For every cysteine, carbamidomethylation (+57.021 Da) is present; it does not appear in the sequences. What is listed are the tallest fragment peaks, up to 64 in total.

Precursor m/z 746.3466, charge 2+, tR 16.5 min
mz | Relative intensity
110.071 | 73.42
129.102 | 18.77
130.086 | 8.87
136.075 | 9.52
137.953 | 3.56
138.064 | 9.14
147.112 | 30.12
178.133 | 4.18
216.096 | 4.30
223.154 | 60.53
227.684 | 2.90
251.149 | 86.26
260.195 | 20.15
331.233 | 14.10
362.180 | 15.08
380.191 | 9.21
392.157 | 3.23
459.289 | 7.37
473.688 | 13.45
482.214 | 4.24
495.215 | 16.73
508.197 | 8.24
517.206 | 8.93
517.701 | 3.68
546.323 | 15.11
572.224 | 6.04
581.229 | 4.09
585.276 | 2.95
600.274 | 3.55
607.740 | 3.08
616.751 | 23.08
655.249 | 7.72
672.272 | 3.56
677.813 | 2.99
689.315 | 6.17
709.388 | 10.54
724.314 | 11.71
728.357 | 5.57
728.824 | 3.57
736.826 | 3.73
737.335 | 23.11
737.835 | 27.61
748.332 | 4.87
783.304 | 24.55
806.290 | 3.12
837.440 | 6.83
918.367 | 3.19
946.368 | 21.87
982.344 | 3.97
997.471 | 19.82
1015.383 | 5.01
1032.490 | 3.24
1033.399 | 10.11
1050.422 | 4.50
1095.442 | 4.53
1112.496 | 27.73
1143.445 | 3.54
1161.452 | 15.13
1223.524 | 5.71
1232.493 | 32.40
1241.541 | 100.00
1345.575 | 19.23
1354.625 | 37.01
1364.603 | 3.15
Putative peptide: HLEDCQYSQALK
P(correct): 99%
Modified residues: only the fixed ones
Intensity explained: 90%
Cleavages seen: 11 of 11
Neutral mass: 1490.679 Da
Peptide ends: one end was not made by the enzyme
Stretches of unproven order: none
Fragment annotation: 110.07: Imm-H; 129.10: y1-H2O; 130.09: y1-NH3; 136.08: Imm-Y; 147.11: y1; 216.10: internal SQ; 223.15: a2; 251.15: b2; 260.20: y2; 331.23: y3; 362.18: b3-H2O; 380.19: b3; 392.16: b6++; 459.29: y4; 473.69: b7++; 495.22: b4; 508.20: b8-H2O++; 517.21: b8++; 546.32: y5; 572.22: b9-H2O++; 581.23: b9++; 607.74: b10-H2O++; 616.75: b10++; 655.25: b5; 677.81: y11++; 709.39: y6; 737.34: prec-H2O++; 737.84: prec-NH3++; 783.30: b6; 837.44: y7; 918.37: a7; 946.37: b7; 997.47: y8; 1015.38: b8-H2O; 1033.40: b8; 1112.50: y9; 1143.45: b9-H2O; 1161.45: b9; 1223.52: y10-H2O; 1232.49: b10; 1241.54: y10; 1345.58: b11; 1354.63: y11

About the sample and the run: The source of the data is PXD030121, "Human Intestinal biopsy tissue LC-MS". Sample from Homo sapiens. The sample: material: colon biopsy tissue; clinical group: severe ulcerative colitis; treatment: none (no infliximab history). Proteolytic enzyme: trypsin. Precursors were fragmented using HCD; instrument: Orbitrap Exploris 480.